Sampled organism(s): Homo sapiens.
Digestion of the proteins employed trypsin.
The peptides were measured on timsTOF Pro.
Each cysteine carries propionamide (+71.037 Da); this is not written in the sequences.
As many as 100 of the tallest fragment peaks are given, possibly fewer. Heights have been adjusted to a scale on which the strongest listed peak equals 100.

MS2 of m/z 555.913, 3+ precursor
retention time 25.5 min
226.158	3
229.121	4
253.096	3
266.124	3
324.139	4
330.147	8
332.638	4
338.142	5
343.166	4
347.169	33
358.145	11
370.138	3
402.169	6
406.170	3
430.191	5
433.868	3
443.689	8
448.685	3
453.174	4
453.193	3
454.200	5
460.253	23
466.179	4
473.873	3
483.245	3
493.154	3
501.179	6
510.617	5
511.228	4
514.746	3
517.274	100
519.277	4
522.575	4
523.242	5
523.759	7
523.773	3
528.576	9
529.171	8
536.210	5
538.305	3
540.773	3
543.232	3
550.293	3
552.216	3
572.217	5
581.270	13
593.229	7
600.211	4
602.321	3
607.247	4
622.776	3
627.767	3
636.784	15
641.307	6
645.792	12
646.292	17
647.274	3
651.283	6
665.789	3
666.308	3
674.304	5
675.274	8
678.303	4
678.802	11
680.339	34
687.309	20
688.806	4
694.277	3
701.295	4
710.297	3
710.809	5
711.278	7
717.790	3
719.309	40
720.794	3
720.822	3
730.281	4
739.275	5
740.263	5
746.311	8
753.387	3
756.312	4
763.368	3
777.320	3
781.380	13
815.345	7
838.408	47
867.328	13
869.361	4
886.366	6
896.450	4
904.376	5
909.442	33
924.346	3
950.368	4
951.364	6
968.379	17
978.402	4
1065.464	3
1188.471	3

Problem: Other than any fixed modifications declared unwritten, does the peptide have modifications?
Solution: Yes. Modification(s): oxidation on M3.

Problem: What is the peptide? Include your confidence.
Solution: EVM[Oxidation]EDHAGTYGLGDR (0.99)

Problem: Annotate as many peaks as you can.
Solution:
  347.169 y3
  460.253 y4
  517.274 y5
  680.339 y6
  781.380 y7
  838.408 y8
  909.442 y9
  523.759 y10^2
  581.270 y11^2
  645.792 y12^2
  719.309 y13^2
  229.121 b2
  746.311 b14^2
  763.368 y7-H2O
  514.746 y10-H2O^2
  636.784 y12-H2O^2
  687.309 y13-CH4SO^2
  710.297 y13-H2O^2
  358.145 b3-H2O
  739.275 b6-H2O
  370.138 b6-H2O^2
  867.328 b8-H2O
  968.379 b9-H2O
  1188.471 b11-H2O
  651.283 b12-H2O^2
  253.096 internal-DH
  266.124 internal-HAG
  453.174 internal-EDHA
  529.171 internal-M[Oxidation]EDH
  646.292 y12^2 13C

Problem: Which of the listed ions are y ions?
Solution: y3, y4, y5, y6, y7, y8, y9, y10, y11, y12 and y13.

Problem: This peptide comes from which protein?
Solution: Microtubule-associated protein tau (MAPT, P10636), residues 9 to 23.

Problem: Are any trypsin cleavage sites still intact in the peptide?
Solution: Missed cleavages: none.